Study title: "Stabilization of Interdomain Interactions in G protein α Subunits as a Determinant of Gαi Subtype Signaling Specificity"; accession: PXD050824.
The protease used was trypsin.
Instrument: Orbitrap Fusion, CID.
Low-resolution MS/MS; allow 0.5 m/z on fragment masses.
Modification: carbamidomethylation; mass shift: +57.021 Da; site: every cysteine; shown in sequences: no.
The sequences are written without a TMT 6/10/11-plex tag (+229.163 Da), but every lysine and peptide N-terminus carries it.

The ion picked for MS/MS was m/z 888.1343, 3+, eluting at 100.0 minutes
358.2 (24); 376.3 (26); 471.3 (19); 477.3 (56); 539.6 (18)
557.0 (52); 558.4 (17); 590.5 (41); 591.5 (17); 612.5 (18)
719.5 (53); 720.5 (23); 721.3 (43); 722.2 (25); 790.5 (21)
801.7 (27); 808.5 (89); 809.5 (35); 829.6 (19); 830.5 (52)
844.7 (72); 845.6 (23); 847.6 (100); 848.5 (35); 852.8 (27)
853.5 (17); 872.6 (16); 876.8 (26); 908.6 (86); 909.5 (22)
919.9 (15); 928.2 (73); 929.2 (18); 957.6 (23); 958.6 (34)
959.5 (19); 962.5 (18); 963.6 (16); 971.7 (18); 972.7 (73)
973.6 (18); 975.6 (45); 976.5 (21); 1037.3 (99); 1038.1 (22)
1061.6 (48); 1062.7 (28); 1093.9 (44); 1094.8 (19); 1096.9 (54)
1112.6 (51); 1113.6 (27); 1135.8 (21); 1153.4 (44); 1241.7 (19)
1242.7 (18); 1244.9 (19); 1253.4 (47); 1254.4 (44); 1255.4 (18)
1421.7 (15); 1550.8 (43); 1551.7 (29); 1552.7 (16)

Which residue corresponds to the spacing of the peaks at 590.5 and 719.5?
Between the peaks lies a gap of 129.0, matching glutamate (E), for which the residue mass is 129.0.

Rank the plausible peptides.
1. QISYSPGVCSIEHQQEITK	confident, 99%

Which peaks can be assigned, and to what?
358.2 -> b1, 376.3 -> y1, 471.3 -> b2, 477.3 -> y2, 557.0 -> y7 2+, 558.4 -> b3, 590.5 -> y3, 591.5 -> y3 M+1, 719.5 -> y4, 720.5 -> y4 M+1, 721.3 -> b4 or y10 2+, 790.5 -> b5-H2O, 801.7 -> y11 2+, 808.5 -> b5, 809.5 -> b5 M+1, 829.6 -> y5-H2O, 830.5 -> y5-NH3, 844.7 -> b13 2+, 847.6 -> y5, 848.5 -> y5 M+1, 908.6 -> b14 2+, 928.2 -> y14 2+, 957.6 -> y6-H2O, 958.6 -> y6-NH3, 959.5 -> y6-NH3 M+1, 962.5 -> b7, 971.7 -> y15 2+, 972.7 -> b15 2+, 975.6 -> y6, 976.5 -> y6 M+1, 1037.3 -> b16 2+, 1061.6 -> b8, 1062.7 -> b8 M+1, 1093.9 -> b17 2+, 1096.9 -> y17 2+, 1112.6 -> y7, 1113.6 -> y7 M+1, 1153.4 -> y18 2+, 1241.7 -> y8, 1242.7 -> y8 M+1, 1421.7 -> b11, 1550.8 -> b12, 1551.7 -> b12 M+1

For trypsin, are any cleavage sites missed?
It has none.

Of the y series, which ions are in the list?
y1, y2, y3, y4, y5, y6, y7, y8, y11, y14, y15, y17 and y18.

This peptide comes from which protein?
Serine/threonine-protein kinase MRCK alpha (CDC42BPA, Q5VT25), residues 670 to 688.